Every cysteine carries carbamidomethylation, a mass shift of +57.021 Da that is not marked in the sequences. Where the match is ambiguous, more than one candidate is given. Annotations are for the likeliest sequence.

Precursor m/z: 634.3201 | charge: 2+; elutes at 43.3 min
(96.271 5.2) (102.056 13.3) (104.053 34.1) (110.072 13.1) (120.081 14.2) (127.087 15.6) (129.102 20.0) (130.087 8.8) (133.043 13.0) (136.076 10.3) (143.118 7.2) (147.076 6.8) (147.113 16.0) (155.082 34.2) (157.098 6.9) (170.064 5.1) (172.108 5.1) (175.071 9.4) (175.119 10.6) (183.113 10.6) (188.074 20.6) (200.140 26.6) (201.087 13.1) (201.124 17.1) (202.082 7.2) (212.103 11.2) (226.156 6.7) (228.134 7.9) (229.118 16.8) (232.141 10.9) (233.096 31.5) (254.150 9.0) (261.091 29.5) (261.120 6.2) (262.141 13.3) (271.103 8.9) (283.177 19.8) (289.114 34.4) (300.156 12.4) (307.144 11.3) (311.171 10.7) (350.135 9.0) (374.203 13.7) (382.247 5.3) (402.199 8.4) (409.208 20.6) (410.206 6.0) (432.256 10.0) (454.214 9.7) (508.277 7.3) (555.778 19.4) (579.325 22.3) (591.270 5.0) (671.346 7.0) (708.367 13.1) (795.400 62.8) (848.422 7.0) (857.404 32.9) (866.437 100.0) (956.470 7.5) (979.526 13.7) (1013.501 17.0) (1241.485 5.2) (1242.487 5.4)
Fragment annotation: {"175.119": "y1 +R", "232.141": "y2 +G", "432.256": "y4 +SI", "579.325": "y5 +F", "708.367": "y6 +E", "795.400": "y7 +S", "866.437": "y8 +A", "979.526": "y9 +I", "175.071": "b2 +SS", "289.114": "b3 +N", "402.199": "b4 +I", "848.422": "y8-H2O", "271.103": "b3-H2O", "147.076": "a2", "261.120": "a3", "374.203": "a4", "102.056": "immonium E", "120.081": "immonium F"}
ID: SSNIASEFSIGR
Conf.: high
Modifications: none; Molecular formula: C53H86N16O20; Bond coverage: 9 of 11; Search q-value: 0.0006

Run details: Proteolysis: trypsin. Fragmentation type: HCD.